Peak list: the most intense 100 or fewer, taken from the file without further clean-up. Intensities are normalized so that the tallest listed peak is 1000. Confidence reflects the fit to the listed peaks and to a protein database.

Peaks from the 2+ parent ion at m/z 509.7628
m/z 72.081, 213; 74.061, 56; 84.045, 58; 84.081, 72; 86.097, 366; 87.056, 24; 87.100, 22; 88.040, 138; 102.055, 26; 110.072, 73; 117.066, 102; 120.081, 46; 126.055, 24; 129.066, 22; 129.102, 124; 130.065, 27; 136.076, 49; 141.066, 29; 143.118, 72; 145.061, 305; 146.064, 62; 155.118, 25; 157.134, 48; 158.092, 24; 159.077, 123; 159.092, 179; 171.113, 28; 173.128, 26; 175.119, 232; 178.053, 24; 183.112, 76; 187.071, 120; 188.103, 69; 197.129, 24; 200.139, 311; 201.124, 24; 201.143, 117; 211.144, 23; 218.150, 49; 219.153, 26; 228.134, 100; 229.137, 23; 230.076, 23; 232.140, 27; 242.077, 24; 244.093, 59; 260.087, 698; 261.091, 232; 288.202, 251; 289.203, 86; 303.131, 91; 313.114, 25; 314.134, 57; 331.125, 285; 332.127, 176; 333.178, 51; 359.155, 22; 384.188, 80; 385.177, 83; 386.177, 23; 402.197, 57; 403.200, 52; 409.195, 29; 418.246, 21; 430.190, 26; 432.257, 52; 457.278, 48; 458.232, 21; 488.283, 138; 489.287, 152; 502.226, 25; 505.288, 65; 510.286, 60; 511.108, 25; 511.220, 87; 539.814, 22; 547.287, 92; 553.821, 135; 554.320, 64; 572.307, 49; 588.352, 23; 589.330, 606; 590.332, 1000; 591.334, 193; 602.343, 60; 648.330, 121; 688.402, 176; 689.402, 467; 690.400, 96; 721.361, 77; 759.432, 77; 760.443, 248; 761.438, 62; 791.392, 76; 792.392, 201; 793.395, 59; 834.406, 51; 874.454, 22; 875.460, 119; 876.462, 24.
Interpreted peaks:
  175.119 y1
  288.202 y2
  488.283 y4
  589.330 y5
  688.402 y6
  759.432 y7
  874.454 y8
  145.061 b2
  260.087 b3
  331.125 b4
  430.190 b5
  158.092 y1-NH3
  572.307 y5-NH3
  242.077 b3-H2O
  313.114 b4-H2O
  117.066 a2
  303.131 a4
  402.197 a5
  244.093 int(GDA)
  72.081 immonium V
  74.061 immonium T
  84.045 immonium E-H2O
  86.097 immonium L/I
  88.040 immonium D
  102.055 immonium E
  87.100 immonium L/I M+1
  146.064 b2 M+1
  261.091 b3 M+1
  289.203 y2 M+1
Hits:
1) SGDAVTAELR, 99%
Formula: C41H71N13O17
Monoisotopic mass: 1017.5091 Da
Mass error: +1.9 ppm
Cleavages seen: 7 of 9
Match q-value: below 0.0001
Protein match: Histidine N-alpha-methyltransferase (egtD, A0A9R0UA68)
Residues: 11-20
Stretches of unproven order: S1-G2, A7-E8

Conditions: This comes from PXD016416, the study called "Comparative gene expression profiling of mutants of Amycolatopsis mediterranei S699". Species sampled: Amycolatopsis mediterranei S699. Sample conditions: material: cells. Digested with trypsin. The measurements were made on Q Exactive.